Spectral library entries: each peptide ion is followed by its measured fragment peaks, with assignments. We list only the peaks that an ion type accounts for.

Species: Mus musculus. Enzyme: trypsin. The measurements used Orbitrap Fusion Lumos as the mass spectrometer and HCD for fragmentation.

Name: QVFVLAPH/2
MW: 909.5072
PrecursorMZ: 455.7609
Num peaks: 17
110.071 18 imm(H)
120.081 49 imm(F)
156.077 37 y(1)
200.139 43 a(2)
210.124 13 b(2)-H2O
228.134 13 b(2)
235.119 25 y(2)-H2O
253.130 100 y(2)
324.167 18 y(3)
357.193 7 b(3)-H2O
358.177 8 b(3)-NH3
437.252 30 y(4)
446.757 9 parent-H2O++
536.320 13 y(5)
569.347 11 b(5)-H2O
640.385 11 b(6)-H2O
683.392 10 y(6)
Posterior probability: 0.99